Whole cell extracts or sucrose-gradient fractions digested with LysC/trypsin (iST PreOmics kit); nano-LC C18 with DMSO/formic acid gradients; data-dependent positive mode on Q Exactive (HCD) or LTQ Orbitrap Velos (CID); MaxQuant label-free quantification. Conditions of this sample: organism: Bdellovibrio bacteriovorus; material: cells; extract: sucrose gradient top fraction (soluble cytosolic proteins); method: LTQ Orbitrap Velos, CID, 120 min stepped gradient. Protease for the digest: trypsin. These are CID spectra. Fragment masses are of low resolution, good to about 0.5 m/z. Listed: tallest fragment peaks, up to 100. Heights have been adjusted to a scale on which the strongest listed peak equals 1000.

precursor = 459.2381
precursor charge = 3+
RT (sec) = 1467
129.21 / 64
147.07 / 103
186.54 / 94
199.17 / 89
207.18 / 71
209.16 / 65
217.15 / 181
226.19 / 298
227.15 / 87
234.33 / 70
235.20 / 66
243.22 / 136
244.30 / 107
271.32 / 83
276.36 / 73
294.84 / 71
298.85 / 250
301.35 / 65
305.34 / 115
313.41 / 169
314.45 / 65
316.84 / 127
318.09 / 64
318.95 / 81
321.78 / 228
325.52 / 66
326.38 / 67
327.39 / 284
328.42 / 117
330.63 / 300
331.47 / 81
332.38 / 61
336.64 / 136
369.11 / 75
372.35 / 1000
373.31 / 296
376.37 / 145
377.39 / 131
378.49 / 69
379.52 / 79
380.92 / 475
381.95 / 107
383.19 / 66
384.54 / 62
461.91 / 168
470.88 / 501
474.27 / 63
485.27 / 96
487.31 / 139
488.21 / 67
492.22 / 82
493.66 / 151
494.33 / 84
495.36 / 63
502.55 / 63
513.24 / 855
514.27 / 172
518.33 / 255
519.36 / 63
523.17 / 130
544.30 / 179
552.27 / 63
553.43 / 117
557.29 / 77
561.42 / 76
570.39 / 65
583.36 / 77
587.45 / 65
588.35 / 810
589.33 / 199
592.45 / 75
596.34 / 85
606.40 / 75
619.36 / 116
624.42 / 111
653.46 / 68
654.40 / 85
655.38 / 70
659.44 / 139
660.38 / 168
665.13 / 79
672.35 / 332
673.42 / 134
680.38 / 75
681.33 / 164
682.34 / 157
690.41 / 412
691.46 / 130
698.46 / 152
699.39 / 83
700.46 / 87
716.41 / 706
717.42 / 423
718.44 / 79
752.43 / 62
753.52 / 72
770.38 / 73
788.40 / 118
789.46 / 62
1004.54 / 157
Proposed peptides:
1) NREIM[Oxidation]GATDPKK	0.99
Modifications: oxidation on M5 | Molecular formula: C56H98N18O20S | Matched intensity: 39% | Cleavages seen: 8 of 11 | Protein: Nucleoside diphosphate kinase (ndk, Q6MGU4) | Precursor neutral mass: 1374.692 Da | Residues the ladder does not order: N1-R2, E3-I4, P10-K11
Fragment matches: 129.21 (y1-H2O) | 147.07 (y1) | 243.22 (a2) | 271.32 (b2) | 294.84 (y5^2+) | 330.63 (y6^2+ or b5^2+) | 372.35 (y3) | 373.31 (y3 M+1) | 487.31 (y4) | 513.24 (b4) | 514.27 (b4 M+1) | 553.43 (y10^2+) | 570.39 (y5-H2O) | 588.35 (y5) | 589.33 (y5 M+1) | 659.44 (y6) | 660.38 (b5) | 698.46 (y7-H2O) | 699.39 (y7-H2O M+1) | 716.41 (y7) | 770.38 (b7-H2O) | 788.40 (b7) | 789.46 (b7 M+1) | 1004.54 (b9)